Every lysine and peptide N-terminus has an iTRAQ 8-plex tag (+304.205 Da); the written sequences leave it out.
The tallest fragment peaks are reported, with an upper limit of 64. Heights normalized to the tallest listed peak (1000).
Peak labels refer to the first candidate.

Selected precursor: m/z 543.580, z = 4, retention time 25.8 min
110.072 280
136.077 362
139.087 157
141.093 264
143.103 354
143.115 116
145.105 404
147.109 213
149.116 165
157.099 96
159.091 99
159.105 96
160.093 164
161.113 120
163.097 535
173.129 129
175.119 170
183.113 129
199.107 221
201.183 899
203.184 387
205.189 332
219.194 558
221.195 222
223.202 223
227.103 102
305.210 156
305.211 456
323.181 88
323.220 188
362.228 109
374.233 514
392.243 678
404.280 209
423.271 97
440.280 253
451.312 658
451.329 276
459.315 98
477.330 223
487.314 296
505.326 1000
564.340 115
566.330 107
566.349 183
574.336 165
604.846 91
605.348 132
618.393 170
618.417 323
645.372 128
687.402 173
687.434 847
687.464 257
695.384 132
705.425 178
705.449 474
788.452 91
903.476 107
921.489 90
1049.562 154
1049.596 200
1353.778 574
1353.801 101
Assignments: 451.312 y1 | 566.349 y2 | 695.384 y3 | 564.340 y4^2+ | 1353.778 y6 | 392.243 b1 | 505.326 b2 | 618.417 b3 | 705.449 b4 | 487.314 b2-H2O | 687.434 b4-H2O | 477.330 a2 | 305.211 whole tag
Best candidate: SLLSLPEKEDK
Assignment confidence: 99%
Alternative assignments: none
Elemental formula: C76[13C]21H167N22[15N]3O29 | Monoisotopic mass: 2170.2977 Da | Intensity explained: 35% | Backbone bonds with an ion: 9 of 10 | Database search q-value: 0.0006 | Taxon: Felis catus | Measured neutral mass: 2170.291 Da

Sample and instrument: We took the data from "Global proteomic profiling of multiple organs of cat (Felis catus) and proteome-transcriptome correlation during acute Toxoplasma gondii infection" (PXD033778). The sample was taken from Felis catus. Sample conditions: time: 7 days post-infection. The protein sample was treated with trypsin for digestion. MS instrument: TripleTOF 5600.